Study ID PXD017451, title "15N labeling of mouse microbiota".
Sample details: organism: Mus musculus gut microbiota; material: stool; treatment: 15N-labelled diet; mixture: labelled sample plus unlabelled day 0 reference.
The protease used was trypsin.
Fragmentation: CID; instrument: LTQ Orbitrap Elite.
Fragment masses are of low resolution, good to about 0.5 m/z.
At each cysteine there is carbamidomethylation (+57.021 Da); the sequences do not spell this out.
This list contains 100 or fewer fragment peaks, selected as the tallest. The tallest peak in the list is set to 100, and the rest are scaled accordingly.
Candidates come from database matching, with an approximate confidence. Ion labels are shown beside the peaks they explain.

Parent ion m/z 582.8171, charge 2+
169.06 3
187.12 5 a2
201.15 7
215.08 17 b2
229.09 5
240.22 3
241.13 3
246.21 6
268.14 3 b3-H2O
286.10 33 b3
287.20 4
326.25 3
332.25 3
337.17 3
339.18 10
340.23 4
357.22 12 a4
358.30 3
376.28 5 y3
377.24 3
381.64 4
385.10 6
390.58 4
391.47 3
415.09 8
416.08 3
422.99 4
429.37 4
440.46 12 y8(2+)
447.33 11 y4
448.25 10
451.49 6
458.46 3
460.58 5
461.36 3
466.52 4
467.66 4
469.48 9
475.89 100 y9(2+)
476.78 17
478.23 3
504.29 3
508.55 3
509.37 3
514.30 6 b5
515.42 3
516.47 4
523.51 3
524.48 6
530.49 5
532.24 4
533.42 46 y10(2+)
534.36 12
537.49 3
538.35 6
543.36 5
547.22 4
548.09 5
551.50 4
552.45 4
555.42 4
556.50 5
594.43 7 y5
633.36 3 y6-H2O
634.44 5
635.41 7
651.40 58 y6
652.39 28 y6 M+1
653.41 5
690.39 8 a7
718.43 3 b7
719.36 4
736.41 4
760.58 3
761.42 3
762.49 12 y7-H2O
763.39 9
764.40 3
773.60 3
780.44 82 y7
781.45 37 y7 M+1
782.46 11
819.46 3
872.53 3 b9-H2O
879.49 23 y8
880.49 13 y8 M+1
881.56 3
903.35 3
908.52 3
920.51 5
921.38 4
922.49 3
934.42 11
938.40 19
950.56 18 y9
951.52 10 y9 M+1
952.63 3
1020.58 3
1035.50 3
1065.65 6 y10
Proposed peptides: {"VDAVEGFATKK": 0.99}
Elemental formula: C52H85N13O17; Calculated monoisotopic mass: 1163.6186 Da; Backbone bonds with an ion: 8 of 10; Precursor neutral mass: 1163.620 Da; Order not fixed by the main ion series: T9-K11